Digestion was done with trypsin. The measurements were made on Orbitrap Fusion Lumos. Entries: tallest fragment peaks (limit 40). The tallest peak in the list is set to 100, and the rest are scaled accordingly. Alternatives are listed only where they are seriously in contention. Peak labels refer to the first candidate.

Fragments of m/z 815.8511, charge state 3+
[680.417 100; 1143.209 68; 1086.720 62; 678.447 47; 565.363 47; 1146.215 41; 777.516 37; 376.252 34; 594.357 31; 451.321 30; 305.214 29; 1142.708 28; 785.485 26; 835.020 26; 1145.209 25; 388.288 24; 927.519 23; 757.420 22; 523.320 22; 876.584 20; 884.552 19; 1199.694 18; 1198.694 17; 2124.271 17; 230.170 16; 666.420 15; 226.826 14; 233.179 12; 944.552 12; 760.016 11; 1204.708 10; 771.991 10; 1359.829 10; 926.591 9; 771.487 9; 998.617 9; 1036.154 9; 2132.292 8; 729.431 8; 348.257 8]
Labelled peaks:
ion	m/z
y1 +K[TMTpro]	451.32
y2 +N	565.36
y3 +I	678.45
y4 +V	777.52
y5 +V	876.58
y7 +PI	1086.72
y8 2+ +K[TMTpro]	760.02
y11 2+ +YGL	926.59
b1 +[TMTpro]-A	376.25
b2 +F	523.32
b3 +A	594.36
b4 +Y	757.42
b6 +GL	927.52
b7 +K[TMTpro]	1359.83
b7 2+	680.42
b9 2+ +PI	785.49
b10 2+ +V	835.02
b11 2+ +V	884.55
a1	348.26
whole tag	305.21
Candidate peptides: {"[TMTpro]-AFAYGLK[TMTpro]PIVVINK[TMTpro]": "high, 99%"}
Modifications: a TMTpro tag on the N-terminus, a TMTpro tag on K7 and a TMTpro tag on K14
Chemical formula: C99[13C]21H196N20[15N]6O26
Error: -1.1 ppm
Cleavages seen: 11 of 13
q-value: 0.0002
Observed mass: 2444.531 Da
Stretches of unproven order: G5-L6, P8-I9